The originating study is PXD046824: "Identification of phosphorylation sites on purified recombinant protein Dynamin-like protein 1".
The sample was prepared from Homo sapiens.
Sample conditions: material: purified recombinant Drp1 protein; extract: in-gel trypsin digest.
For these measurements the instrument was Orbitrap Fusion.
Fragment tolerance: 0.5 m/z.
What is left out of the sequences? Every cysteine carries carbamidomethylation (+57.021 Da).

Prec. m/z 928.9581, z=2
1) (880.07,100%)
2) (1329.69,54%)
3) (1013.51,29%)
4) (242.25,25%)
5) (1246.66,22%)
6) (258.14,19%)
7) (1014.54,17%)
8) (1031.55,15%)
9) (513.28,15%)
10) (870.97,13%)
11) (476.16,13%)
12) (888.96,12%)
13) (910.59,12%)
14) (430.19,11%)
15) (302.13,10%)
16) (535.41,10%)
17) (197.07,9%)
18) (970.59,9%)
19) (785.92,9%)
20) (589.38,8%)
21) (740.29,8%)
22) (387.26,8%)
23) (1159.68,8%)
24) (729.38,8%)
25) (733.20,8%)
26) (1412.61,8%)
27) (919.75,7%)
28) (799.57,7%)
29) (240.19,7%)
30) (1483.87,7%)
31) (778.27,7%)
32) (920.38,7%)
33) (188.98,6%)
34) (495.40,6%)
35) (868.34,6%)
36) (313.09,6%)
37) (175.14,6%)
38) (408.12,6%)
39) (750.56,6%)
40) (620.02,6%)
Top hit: GMLKT(ph)SKAEELLAEEK
How sure: 0.75
Runners-up: GMLKTS(ph)KAEELLAEEK (prob. 0.25)
The fragments leave the site open.
Protein match: Dynamin-1-like protein (DNM1L, O00429)
Neutral mass: 1855.902 Da
Fragment annotation (top candidate):
m/z 880.07: p-H3PO4++
m/z 1329.69: y12-H3PO4
m/z 1013.51: y9-H2O
m/z 1246.66: y11
m/z 258.14: y2-H2O
m/z 1014.54: y9-H2O 13C
m/z 1031.55: y9
m/z 513.28: b5-H3PO4
m/z 476.16: y4
m/z 430.19: b4
m/z 302.13: b3
m/z 785.92: y14-H3PO4++
m/z 589.38: y5
m/z 387.26: y3-H2O
m/z 1159.68: y10
m/z 729.38: y13-H3PO4++
m/z 799.57: b8-H3PO4
m/z 1483.87: b14-H3PO4
m/z 778.27: y13++
m/z 188.98: b2